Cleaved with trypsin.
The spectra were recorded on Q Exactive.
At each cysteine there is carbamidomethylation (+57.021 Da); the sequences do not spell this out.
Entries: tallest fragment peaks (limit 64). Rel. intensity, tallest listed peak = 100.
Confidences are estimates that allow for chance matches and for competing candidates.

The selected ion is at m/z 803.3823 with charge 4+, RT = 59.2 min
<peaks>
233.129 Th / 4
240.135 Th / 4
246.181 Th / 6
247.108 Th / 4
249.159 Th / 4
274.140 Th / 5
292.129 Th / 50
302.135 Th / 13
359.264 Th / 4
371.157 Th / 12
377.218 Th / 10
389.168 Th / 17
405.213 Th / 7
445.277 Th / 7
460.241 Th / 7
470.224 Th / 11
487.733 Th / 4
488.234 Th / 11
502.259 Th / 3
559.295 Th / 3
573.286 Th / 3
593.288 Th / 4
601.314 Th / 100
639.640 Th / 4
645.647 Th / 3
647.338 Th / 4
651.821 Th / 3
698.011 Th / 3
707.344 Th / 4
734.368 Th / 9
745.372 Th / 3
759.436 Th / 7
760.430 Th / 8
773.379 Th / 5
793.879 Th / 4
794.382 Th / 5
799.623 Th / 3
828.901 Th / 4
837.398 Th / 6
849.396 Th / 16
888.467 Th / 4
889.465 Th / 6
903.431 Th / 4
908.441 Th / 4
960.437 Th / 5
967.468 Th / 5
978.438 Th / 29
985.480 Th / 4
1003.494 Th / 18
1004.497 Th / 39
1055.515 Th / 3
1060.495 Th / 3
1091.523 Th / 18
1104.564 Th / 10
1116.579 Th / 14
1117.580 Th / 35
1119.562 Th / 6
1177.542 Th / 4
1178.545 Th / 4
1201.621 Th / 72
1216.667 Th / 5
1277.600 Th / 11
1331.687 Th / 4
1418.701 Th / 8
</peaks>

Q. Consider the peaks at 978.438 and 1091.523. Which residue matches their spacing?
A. The difference is 113.085, which corresponds to leucine or isoleucine (L/I), residue mass 113.084.

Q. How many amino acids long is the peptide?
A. Residues: 28.

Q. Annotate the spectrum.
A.
y2: 246.18
y4: 445.28
y6: 647.34
y7: 734.37
y8: 849.40
y9: 978.44
y10: 1091.52
y11: 1277.60
b5: 573.29
b7: 837.40
b8^2: 487.73
b12^2: 651.82
b14^2: 773.38
b16^2: 903.43
b17^2: 967.47
b18^3: 707.34
b2-H2O: 240.14

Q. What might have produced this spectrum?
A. KETVDTYHGTAVKDPYQWLEDSSDAQVK
Confidence: 0.90
Also possible: none

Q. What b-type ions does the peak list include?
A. b5, b7, b8, b12, b14, b16, b17 and b18.

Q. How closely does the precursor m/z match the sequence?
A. The deviation from the calculated m/z of 803.3861 is -4.7 ppm.

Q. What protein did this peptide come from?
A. prolyl oligopeptidase (MXAN_3129, Q1D7P1), residues 44 to 71.